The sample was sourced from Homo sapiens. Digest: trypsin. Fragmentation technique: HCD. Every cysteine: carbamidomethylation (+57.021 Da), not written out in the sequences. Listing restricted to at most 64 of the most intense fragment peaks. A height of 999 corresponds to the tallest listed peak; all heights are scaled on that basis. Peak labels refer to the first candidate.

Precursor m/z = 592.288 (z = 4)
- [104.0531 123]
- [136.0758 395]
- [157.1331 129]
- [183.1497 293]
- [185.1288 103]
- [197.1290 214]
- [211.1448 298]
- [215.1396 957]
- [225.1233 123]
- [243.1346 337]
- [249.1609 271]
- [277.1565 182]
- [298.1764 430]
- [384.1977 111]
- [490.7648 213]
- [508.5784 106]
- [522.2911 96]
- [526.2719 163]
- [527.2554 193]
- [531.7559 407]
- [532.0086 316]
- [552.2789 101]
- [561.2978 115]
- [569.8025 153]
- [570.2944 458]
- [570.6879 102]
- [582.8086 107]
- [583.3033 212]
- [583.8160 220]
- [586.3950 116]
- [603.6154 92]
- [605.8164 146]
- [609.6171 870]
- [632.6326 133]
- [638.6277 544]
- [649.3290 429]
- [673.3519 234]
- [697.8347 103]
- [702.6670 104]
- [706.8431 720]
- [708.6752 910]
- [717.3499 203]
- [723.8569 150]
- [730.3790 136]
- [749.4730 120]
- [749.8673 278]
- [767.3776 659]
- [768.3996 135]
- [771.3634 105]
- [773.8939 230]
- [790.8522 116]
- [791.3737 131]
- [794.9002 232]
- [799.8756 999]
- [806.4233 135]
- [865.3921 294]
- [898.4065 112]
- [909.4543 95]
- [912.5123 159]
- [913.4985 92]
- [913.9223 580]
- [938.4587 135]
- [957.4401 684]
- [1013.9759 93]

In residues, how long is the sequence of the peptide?
It has 22 residues.

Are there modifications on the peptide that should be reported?
None.

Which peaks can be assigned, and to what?
y10^2 at 570.29 | y11^2 +A at 605.82 | y12^2 +S at 649.33 | y13^2 +D at 706.84 | y14^2 +E at 771.36 | y15^2 +G at 799.88 | y16^2 +M at 865.39 | y17^2 +P at 913.92 | y17^3 at 609.62 | y18^2 +S at 957.44 | y18^3 at 638.63 | y19^2 +L at 1013.98 | y20^3 +P at 708.68 | y20^4 at 531.76 | b2 +EI at 243.13 | b7 at 768.40 | y13-18^2 at 697.83 | b2-18 at 225.12 | b5-18 at 522.29 | a2 at 215.14 | internal IP-28 at 183.15 | internal IP at 211.14 | internal PLS at 298.18 | internal PLSPM at 526.27 | M immonium at 104.05 | y20^4+i at 532.01

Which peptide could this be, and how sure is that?
1. EIPLSPMGEDSAPRDADTLHSK (0.99)